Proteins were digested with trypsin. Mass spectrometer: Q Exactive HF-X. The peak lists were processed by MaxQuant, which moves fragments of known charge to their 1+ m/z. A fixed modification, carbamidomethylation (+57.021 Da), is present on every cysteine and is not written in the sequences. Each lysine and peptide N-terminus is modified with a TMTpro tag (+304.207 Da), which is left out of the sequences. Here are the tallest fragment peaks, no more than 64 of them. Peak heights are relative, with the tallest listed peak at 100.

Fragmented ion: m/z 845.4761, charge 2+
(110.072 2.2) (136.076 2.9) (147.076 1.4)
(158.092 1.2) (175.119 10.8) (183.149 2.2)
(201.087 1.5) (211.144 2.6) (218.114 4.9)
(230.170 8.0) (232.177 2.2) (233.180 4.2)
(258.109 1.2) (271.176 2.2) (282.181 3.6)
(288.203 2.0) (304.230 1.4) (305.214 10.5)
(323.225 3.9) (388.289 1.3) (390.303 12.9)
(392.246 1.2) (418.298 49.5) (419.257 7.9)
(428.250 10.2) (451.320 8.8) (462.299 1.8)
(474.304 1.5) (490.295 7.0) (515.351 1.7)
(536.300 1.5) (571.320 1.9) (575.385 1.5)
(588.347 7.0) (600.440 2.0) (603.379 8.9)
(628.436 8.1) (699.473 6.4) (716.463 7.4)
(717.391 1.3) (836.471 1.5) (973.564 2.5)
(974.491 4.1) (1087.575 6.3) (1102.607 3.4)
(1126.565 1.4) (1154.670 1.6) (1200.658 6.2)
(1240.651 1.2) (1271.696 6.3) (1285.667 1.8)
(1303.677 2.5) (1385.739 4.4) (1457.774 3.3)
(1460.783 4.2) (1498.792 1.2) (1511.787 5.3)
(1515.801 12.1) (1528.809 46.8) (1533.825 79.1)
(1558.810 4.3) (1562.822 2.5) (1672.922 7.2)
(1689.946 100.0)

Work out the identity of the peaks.
175.119 y1 +R
288.203 y2 +L
474.304 y4 +SV
588.347 y5 +N
717.391 y6 +E
974.491 y8 +EQ
1087.575 y9 +L
1200.658 y10 +L
1271.696 y11 +A
419.257 b1 +N
490.295 b2 +A
603.379 b3 +L
716.463 b4 +L
973.564 b6 +EQ
1102.607 b7 +E
1303.677 b9 +NS
158.092 y1-NH3
271.176 y2-NH3
571.320 y5-NH3
1285.667 b9-H2O
462.299 a2
575.385 a3
836.471 prec-H2O(2+)
1689.946 prec
305.214 whole tag

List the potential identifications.
1. NALLEQENSVLR: firm